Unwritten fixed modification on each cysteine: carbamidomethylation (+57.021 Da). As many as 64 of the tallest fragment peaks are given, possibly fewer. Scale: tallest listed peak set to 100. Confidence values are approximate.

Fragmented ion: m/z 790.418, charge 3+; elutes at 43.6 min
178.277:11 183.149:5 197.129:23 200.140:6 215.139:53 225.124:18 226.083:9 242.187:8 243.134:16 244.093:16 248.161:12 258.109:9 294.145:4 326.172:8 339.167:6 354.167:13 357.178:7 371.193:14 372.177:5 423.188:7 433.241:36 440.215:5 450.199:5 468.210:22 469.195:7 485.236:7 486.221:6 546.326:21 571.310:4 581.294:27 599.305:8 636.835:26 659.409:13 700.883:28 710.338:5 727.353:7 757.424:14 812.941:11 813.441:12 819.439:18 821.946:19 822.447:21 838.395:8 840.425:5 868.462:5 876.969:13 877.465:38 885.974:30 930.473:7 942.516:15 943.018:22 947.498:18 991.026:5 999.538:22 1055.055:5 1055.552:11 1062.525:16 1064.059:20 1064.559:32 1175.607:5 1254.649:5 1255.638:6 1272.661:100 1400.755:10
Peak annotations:
  248.161 y2 +TK
  433.241 y4 +GQ
  546.326 y5 +I
  659.409 y6 +L
  819.439 y7 +C
  947.498 y8 +Q
  1062.525 y9 +D
  1175.607 y10 +L
  1272.661 y11 +P
  636.835 y11^2
  1400.755 y12 +K
  700.883 y12^2
  757.424 y13^2 +L
  821.946 y14^2 +E
  885.974 y15^2 +Q
  942.516 y16^2 +L
  999.538 y17^2 +N
  1064.059 y18^2 +E
  243.134 b2 +EL
  372.177 b3 +E
  486.221 b4 +N
  599.305 b5 +L
  930.473 y8-NH3
  1254.649 y11-H2O
  1255.638 y11-NH3
  812.941 y14-H2O^2
  876.969 y15-H2O^2
  877.465 y15-NH3^2
  991.026 y17-NH3^2
  1055.055 y18-H2O^2
  1055.552 y18-NH3^2
  225.124 b2-H2O
  354.167 b3-H2O
  468.210 b4-H2O
  469.195 b4-NH3
  581.294 b5-H2O
  710.338 b6-NH3
  838.395 b7-H2O
  215.139 a2
  571.310 a5
  226.083 int EN-H2O
  242.187 int LK
  244.093 int EN
  258.109 int QE
  326.172 int PLD
  339.167 int LEN-H2O
  357.178 int LEN
  371.193 int LQE
  485.236 int ENLQ
  813.441 y14-H2O^2 13C
  822.447 y14^2 13C
  943.018 y16^2 13C
  1064.559 y18^2 13C
ID: ELENLQELKPLDQCLIGQTK (confidence 99%)
Modified residues: only the fixed ones
Molecular formula: C102H173N27O35S
Calculated monoisotopic mass: 2368.2308 Da
Intensity explained: 92%
Bonds covered: 16 of 19
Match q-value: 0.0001

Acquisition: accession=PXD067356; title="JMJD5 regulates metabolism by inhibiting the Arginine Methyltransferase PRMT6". The study covers Homo sapiens and Mus musculus. Conditions of this sample: genotype: JMJD5 wild type. Cleaved with trypsin. Setup: Orbitrap Fusion Lumos, HCD.